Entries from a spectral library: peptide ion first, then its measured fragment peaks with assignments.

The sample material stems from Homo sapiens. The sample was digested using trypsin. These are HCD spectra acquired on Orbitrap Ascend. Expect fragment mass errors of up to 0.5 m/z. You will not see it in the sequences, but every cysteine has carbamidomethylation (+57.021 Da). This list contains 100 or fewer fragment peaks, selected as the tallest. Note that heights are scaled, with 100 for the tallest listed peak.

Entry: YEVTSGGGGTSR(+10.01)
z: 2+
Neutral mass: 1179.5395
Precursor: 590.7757
M/Z,Abund %,assignment
789.44,100.0,y(9)
688.38,70.2,y(8)
293.14,61.8,b(2)
888.52,55.6,y(10)
265.00,49.9,
136.05,48.0,
601.42,41.9,y(7)
581.97,36.1,precursor-H2O++
579.29,35.2,
793.39,34.8,
764.26,28.1,
272.11,26.3,y(2)
951.54,24.6,
678.47,24.0,
137.06,22.5,
276.11,20.6,
557.91,19.0,
544.32,16.7,y(6)
392.11,16.1,b(3)
531.42,15.6,
225.98,15.4,
526.15,14.1,
240.06,13.8,
348.24,13.4,
746.55,12.7,
864.44,12.0,
346.97,11.9,
522.93,11.8,
734.58,11.5,
308.95,11.4,
1022.60,11.3,
745.39,10.8,
228.22,10.7,
533.89,10.6,
175.05,10.5,
670.35,10.5,y(8)-H2O
130.04,10.3,
750.44,9.9,
669.34,9.9,
542.09,9.8,
655.45,9.7,
467.08,9.6,
652.30,9.5,
790.32,9.3,y(9) M+1
661.28,9.2,
713.97,9.2,
444.26,9.0,
212.05,8.7,
537.45,8.7,
248.09,8.7,
812.67,8.6,
667.17,8.6,
503.50,8.6,
262.03,8.4,
715.70,8.4,
201.03,8.3,
567.12,8.3,
450.49,8.3,
573.59,8.2,
546.39,8.2,
662.78,8.2,
752.42,8.1,
244.16,8.1,
480.62,8.0,
274.15,7.9,
331.21,7.7,
463.37,7.6,
509.92,7.6,
755.21,7.6,
172.98,7.6,
430.33,7.2,y(4)
461.13,7.1,
283.30,7.0,
370.18,7.0,
808.74,7.0,
264.13,6.9,
147.09,6.9,
155.10,6.9,
445.28,6.9,
700.96,6.9,
398.44,6.8,
532.50,6.8,
479.43,6.7,
145.08,6.7,
870.52,6.6,y(10)-H2O
600.22,6.6,
788.26,6.6,
464.85,6.6,
566.22,6.5,
810.45,6.5,
320.46,6.5,
506.76,6.5,
653.25,6.5,
475.56,6.5,
999.47,6.4,y(11)-H2O
167.03,6.4,
394.05,6.4,
821.51,6.3,
513.12,6.2,
593.87,6.2,
Match confidence: 99%

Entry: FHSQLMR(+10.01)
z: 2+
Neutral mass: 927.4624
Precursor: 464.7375
M/Z,Abund %,assignment
644.43,100.0,y(5)
285.12,35.6,b(2)
391.19,31.9,y(6)++
110.03,28.0,imm(H)
382.22,19.2,y(6)-H2O++
257.13,15.8,a(2)
268.13,14.5,b(2)-NH3
557.32,14.5,y(4)
744.43,13.3,b(6)
185.12,13.0,y(1)
212.08,10.4,
120.04,9.3,
166.06,8.6,
781.53,8.5,y(6)
654.38,8.0,
687.41,7.8,
626.42,7.7,y(5)-H2O
455.83,7.3,
411.23,6.9,y(3)-H2O
447.14,6.6,
216.05,6.5,
485.29,6.0,
429.24,5.9,y(3)
157.06,5.7,
167.10,5.4,
137.08,5.0,
225.08,4.9,
298.14,4.6,
329.18,4.5,
143.10,4.5,
129.08,4.5,
673.45,4.4,
629.33,3.9,
136.09,3.9,
815.52,3.5,
437.93,3.4,
155.13,3.2,
385.26,3.2,
372.12,3.0,b(3)
201.06,3.0,
433.25,3.0,
653.35,2.9,
244.20,2.8,
542.31,2.8,
219.07,2.8,
373.32,2.7,
198.14,2.7,
242.22,2.7,
659.35,2.6,
540.22,2.6,
224.08,2.5,
657.30,2.5,
260.15,2.5,
513.23,2.5,
430.26,2.5,
588.36,2.4,
159.08,2.4,
549.69,2.4,
130.04,2.4,
316.20,2.3,y(2)
572.35,2.3,
131.20,2.3,
183.08,2.3,
272.07,2.3,
539.31,2.3,
169.13,2.2,
574.50,2.2,
641.37,2.2,
713.41,2.2,
758.52,2.2,
482.25,2.1,b(4)-H2O
454.75,2.1,
286.05,2.1,
396.13,2.1,
223.13,2.0,
258.05,2.0,
686.37,2.0,
399.36,2.0,
197.12,2.0,
200.10,2.0,
357.09,2.0,
245.18,1.9,
600.38,1.9,
171.09,1.9,
614.36,1.9,
530.22,1.9,
770.44,1.9,
618.28,1.9,
573.50,1.8,
147.08,1.8,
303.23,1.8,
558.29,1.8,y(4) M+1
655.74,1.8,
442.30,1.8,
288.15,1.7,
383.18,1.7,
596.06,1.7,
187.08,1.7,
284.09,1.7,
306.14,1.7,
Match confidence: 99%